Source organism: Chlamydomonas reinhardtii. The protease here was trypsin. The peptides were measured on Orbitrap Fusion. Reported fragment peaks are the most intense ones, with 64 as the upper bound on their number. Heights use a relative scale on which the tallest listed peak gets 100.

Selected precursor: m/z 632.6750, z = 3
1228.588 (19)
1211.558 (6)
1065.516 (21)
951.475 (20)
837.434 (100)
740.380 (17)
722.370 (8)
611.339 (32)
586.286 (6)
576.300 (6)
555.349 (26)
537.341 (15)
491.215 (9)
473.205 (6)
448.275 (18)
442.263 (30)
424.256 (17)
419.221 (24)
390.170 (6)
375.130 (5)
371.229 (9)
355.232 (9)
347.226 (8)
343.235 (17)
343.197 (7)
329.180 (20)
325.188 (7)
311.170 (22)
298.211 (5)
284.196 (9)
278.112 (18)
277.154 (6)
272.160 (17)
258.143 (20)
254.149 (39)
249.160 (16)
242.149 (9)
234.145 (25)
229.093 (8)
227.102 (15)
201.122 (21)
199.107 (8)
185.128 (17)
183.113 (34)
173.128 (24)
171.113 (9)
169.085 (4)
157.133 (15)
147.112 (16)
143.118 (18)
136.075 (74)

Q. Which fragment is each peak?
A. y1 +K = 147.112, y2 +S = 234.145, y3 +L = 347.226, y4 +T = 448.275, y5 +Y = 611.339, y6 +E = 740.380, y7 +P = 837.434, y7^2 = 419.221, y8 +N = 951.475, y9 +N = 1065.516, y10 +Y = 1228.588, b2 +LS = 201.122, b3 +A = 272.160, b4 +V = 371.229, b5 +A = 442.263, b6 +I = 555.349, y6-H2O = 722.370, y10-NH3 = 1211.558, b2-H2O = 183.113, b3-H2O = 254.149, b5-H2O = 424.256, b6-H2O = 537.341, a2 = 173.128, a4 = 343.235, internal AV-CO = 143.118, internal AI-CO = 157.133, internal AV = 171.113, internal AI = 185.128, internal PE-CO = 199.107, internal PE = 227.102, internal NN = 229.093, internal AVA = 242.149, internal LY-CO = 249.160, internal SAV = 258.143, internal LY = 277.154, internal YN = 278.112, internal VAI = 284.196, internal AIL = 298.211, internal SAVA = 329.180, internal AVAI = 355.232, internal PEYT = 491.215, imm Y = 136.075

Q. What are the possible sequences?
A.
#1 LSAVAILYNNPEYTLSK (confident, 99%)

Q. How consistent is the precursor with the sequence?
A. From the calculated m/z, 632.6753, an error of -0.5 ppm follows.